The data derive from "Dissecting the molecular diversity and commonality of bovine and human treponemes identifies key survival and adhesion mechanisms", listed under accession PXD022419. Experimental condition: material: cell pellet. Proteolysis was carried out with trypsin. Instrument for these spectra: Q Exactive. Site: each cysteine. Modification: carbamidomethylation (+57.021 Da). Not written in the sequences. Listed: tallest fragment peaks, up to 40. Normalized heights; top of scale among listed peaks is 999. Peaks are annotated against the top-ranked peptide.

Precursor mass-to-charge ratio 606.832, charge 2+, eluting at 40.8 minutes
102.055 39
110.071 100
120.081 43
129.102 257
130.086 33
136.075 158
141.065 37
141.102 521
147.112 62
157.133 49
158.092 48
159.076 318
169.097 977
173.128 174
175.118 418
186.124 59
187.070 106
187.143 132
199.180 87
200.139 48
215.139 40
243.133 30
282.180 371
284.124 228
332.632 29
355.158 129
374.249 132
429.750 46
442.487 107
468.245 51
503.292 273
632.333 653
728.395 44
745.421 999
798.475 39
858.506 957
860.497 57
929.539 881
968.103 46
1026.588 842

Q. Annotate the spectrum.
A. 175.118 y1, 374.249 y3, 503.292 y4, 632.333 y5, 745.421 y6, 858.506 y7, 429.750 y7 2+, 929.539 y8, 1026.588 y9, 187.070 b2, 284.124 b3, 355.158 b4, 468.245 b5, 158.092 y1-NH3, 728.395 y6-NH3, 159.076 a2, 141.102 internal AP-CO, 169.097 internal AP, 200.139 internal AK, 215.139 internal LE-CO, 243.133 internal LE, 282.180 internal PAL, 102.055 immonium E

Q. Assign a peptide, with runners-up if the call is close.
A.
- DAPALLEEAKR [99%]

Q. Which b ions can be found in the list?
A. b2, b3, b4 and b5.

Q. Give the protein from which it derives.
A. Guanylate cyclase domain-containing protein (HMPREF9195_01844, A0AA87TEE1, Treponema medium), residues 206 to 216.